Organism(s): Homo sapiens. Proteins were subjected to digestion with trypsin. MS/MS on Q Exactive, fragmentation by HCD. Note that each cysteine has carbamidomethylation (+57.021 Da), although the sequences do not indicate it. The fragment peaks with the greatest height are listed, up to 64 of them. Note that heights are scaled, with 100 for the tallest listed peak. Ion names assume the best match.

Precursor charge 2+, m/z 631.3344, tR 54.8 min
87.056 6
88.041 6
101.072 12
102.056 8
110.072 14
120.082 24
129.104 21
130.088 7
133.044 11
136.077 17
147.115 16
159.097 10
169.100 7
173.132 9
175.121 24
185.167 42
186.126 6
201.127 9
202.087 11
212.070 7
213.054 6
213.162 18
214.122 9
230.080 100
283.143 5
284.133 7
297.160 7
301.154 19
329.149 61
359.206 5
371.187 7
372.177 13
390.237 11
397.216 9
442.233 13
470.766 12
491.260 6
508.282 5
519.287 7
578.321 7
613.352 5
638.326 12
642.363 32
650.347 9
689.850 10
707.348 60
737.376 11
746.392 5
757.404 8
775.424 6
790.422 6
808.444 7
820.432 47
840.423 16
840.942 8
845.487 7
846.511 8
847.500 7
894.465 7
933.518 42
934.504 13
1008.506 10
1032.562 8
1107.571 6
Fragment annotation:
147.115 y1
390.237 y4
519.287 y5
707.348 y7
820.432 y8
933.518 y9
230.080 b2
329.149 b3
442.233 b4
129.104 y1-H2O
130.088 y1-NH3
508.282 y10-NH3(2+)
212.070 b2-H2O
213.054 b2-NH3
88.041 a1
202.087 a2
301.154 a3
185.167 int(VL-CO)
186.126 int(NV-CO)
213.162 int(VL)
214.122 int(NV)
87.056 N immonium
102.056 E immonium
Peptide call: DNVLLGMEGSVK (99%)
PTMs: none; Calculated monoisotopic mass: 1260.6384 Da; Error: +12.6 ppm; Intensity explained: 56%; Backbone bonds with an ion: 7 of 11; Protein match: Serine/threonine-protein kinase PAK 2 (PAK2, Q13177); Location: 372-383; Cleavage: one end was not made by the enzyme